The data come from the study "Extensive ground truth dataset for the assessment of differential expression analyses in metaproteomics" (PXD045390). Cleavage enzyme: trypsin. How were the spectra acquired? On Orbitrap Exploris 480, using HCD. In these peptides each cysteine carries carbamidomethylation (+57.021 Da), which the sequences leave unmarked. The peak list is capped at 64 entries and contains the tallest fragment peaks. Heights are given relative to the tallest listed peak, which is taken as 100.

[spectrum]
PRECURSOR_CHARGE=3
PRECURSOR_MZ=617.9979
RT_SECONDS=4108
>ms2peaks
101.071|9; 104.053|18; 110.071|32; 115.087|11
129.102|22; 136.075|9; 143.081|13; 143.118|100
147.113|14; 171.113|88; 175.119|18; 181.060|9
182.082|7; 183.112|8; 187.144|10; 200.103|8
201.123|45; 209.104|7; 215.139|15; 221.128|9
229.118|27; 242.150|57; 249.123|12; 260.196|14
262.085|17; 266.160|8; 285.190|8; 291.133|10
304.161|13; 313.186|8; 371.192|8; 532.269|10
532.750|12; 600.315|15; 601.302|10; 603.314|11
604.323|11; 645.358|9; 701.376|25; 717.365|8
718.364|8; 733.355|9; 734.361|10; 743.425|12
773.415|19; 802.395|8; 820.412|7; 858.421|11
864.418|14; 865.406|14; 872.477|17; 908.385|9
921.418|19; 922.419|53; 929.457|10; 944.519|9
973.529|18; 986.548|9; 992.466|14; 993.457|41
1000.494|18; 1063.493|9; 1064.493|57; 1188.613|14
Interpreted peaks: {"104.05": "imm. M", "110.07": "imm. H", "136.08": "imm. Y", "182.08": "y(1)", "201.12": "a(2)", "229.12": "b(2)", "743.43": "b(7)-H2O", "802.40": "y(7)-H2O", "820.41": "y(7)", "1188.61": "y(11)"}
Plausible peptides:
* EVVAHKPGTLVISHMAY, tentative
Precursor neutral mass: 1850.972 Da